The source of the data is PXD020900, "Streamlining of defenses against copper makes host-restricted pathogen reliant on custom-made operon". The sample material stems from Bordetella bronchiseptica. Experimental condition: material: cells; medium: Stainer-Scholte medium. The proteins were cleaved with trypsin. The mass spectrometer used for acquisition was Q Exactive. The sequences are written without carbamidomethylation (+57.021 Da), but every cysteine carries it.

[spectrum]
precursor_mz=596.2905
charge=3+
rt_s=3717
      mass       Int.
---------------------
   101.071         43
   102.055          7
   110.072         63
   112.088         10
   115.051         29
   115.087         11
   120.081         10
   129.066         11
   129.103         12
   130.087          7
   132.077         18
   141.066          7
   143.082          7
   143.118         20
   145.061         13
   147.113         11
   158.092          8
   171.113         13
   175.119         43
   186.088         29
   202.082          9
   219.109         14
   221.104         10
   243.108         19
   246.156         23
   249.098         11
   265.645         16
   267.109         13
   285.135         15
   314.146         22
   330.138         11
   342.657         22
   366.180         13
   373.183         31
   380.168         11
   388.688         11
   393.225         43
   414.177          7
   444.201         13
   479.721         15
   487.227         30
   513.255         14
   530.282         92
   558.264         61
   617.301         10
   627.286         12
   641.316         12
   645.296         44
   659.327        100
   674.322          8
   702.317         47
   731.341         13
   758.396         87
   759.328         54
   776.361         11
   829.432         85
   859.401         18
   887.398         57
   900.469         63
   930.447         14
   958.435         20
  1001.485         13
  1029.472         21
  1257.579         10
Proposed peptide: RTDGGASGGQAAVEHFAR
Probability: 0.99
Calculated mass: 1785.8507 Da
Mass error: -0.6 ppm
Intensity explained: 87%
Backbone bonds with an ion: 13 of 17
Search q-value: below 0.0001
Source protein: Metallo-beta-lactamase domain protein (L490_4774, A0ABR4RG76)
Precursor neutral mass: 1785.850 Da
Fragment matches:
immonium Q 101.071
immonium E 102.055
immonium H 110.072
immonium R-NH3 112.088
int. GG 115.051
int. AA-CO 115.087
immonium F 120.081
int. GA 129.066
int. AA 143.082
int. AV-CO 143.118
int. SG 145.061
y1-NH3 158.092
int. AV 171.113
y1 175.119
int. GQ 186.088
int. SGG 202.082
int. GGQ 243.108
y2 246.156
int. EH-H2O 249.098
y4++ 265.645
int. EH 267.109
int. HF 285.135
b7-H2O++ 314.146
b8-H2O++ 342.657
int. VEH 366.180
b3 373.183
y3 393.225
int. EHF 414.177
b10++ 444.201
b11++ 479.721
b5 487.227
y4-NH3 513.255
y4 530.282
b6 558.264
a7 617.301
b7-H2O 627.286
y5-H2O 641.316
b7 645.296
y5 659.327
a8 674.322
b8 702.317
y6 758.396
y7 829.432
a10 859.401
b10 887.398
y8 900.469
b11 958.435
b12 1029.472
b14 1257.579